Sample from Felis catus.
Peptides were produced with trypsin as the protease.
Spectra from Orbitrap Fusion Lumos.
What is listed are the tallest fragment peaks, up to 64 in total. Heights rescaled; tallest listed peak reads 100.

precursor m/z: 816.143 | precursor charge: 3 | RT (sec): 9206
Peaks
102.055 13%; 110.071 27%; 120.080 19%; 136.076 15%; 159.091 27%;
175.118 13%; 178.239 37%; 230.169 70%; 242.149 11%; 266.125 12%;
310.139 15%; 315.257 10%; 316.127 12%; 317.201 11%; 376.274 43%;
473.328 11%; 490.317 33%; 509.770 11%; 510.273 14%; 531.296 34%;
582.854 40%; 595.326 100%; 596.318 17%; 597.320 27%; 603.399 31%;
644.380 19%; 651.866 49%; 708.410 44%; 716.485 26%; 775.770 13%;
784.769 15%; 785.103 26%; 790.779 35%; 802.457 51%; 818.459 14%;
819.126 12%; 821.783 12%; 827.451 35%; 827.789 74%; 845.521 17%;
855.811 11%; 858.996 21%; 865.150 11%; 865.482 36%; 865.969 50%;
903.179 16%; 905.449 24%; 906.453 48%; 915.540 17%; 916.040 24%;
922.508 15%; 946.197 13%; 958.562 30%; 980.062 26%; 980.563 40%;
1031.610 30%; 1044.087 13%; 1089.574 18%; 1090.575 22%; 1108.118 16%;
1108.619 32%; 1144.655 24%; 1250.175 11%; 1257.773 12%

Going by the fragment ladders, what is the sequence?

Precursor m/z 816.143 at 3+ works out to 2445.407 Da neutral mass.

y ions read from the C-terminal end; the starting point is water plus a proton (19.018):
y1 376.274: +357.256 = K(+229.16)
y2 490.317: +114.043 = N
y3 603.399: +113.082 = L/I
y4 716.485: +113.086 = L/I
y5 845.521: +129.036 = E
y6 1031.610: +186.089 = W
y8 1257.773: +226.163 = perhaps L/I + L/I
Step from the last y ion to MH+: 1188.64 = a stretch of undetermined residues

b series from the N-terminal end, starting value H+ (1.007):
b1 317.201: +316.194 = S with the terminal +229.16
b3 531.296: +214.095 = maybe D + V; order not shown

Between the cleavages of b 531.296 and y 1257.773, by the precursor mass: 658.35 = a stretch of undetermined residues

Result: [TMT6plex]-S[214.095 Da][658.35 Da][226.163 Da]WELLNK[TMT6plex], incomplete where a mass is shown. L stands for leucine or isoleucine, which have the same mass.

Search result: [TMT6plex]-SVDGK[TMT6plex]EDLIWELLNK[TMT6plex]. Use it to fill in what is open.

214.095 Da is VD, whose residues add up to 214.095.
658.35 Da is GK[TMT6plex]ED, whose residues add up to 658.349.
226.163 Da is LI, whose residues add up to 226.168.
The whole peptide comes to 2445.409 Da, against 2445.407 measured.

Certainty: confident
Fragment ions:
ion	m/z
immonium E	102.055
immonium W	159.091
whole tag	230.169
b1	317.201
y1	376.274
y2	490.317
b3	531.296
b7²⁺	595.326
y3	603.399
b8²⁺	651.866
b9²⁺	708.410
y4	716.485
y5	845.521
b11²⁺	865.969
b12²⁺	922.508
y12²⁺	958.562
y6	1031.610
y8	1257.773